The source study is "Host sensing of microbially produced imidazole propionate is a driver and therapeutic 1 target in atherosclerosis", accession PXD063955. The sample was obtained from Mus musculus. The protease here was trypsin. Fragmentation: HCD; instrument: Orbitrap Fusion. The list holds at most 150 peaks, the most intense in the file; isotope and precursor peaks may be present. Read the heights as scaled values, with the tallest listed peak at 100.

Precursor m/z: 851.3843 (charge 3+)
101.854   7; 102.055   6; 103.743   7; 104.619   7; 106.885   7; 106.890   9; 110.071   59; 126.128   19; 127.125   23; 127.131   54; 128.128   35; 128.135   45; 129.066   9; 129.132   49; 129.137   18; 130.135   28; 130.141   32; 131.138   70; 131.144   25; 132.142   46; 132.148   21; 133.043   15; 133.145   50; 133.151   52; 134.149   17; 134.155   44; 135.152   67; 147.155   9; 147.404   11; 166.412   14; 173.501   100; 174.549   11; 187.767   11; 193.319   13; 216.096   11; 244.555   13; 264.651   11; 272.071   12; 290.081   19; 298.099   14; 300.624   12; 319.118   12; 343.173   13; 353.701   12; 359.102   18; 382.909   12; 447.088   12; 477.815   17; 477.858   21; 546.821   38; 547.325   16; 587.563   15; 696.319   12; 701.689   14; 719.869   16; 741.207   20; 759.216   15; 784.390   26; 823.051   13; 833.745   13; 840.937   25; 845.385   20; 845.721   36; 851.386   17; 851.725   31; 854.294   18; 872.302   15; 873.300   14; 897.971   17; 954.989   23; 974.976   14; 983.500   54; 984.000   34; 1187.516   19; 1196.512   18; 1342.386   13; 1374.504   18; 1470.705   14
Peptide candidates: {"EC[Carbamidomethyl]C[Carbamidomethyl]HGDLLEC[Carbamidomethyl]ADDRADLAK[TMTpro]": "90%"}
Modifications: carbamidomethylation on C2, carbamidomethylation on C3, carbamidomethylation on C10 and a TMTpro tag on K19
Monoisotopic mass: 2551.1426 Da
Precursor mass error: -4.5 ppm
Intensity explained: 71%
Bonds covered: 9 of 18
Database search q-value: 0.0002
Measured neutral mass: 2551.131 Da
Residues whose order the peaks leave open: E1-C2, C10-D12, D13-K19
Annotation: 102.055 a1, 110.071 imm. H, 126.128 tag reporter, 127.125 tag reporter, 127.131 tag reporter, 128.128 tag reporter, 128.135 tag reporter, 129.132 tag reporter, 129.137 tag reporter, 130.135 tag reporter, 130.141 tag reporter, 131.138 tag reporter, 131.144 tag reporter, 132.142 tag reporter, 132.148 tag reporter, 133.043 imm. C(cam), 133.145 tag reporter, 133.151 tag reporter, 134.149 tag reporter, 134.155 tag reporter, 135.152 tag reporter, 272.071 b2-H2O, 290.081 b2, 298.099 int(C[Carbamidomethyl]H), 343.173 int(DRA), 546.821 y7^2, 547.325 y7^2 isotope, 701.689 y16^3, 719.869 y10^2, 741.207 b6-H2O, 759.216 b6, 784.390 y11^2, 840.937 y12^2, 845.385 parent-H2O^3, 845.721 parent-NH3^3, 851.386 parent^3, 851.725 parent^3 isotope, 854.294 b7-H2O, 872.302 b7, 873.300 b7 isotope, 954.989 y14^2, 974.976 y15-NH3^2, 983.500 y15^2, 984.000 y15^2 isotope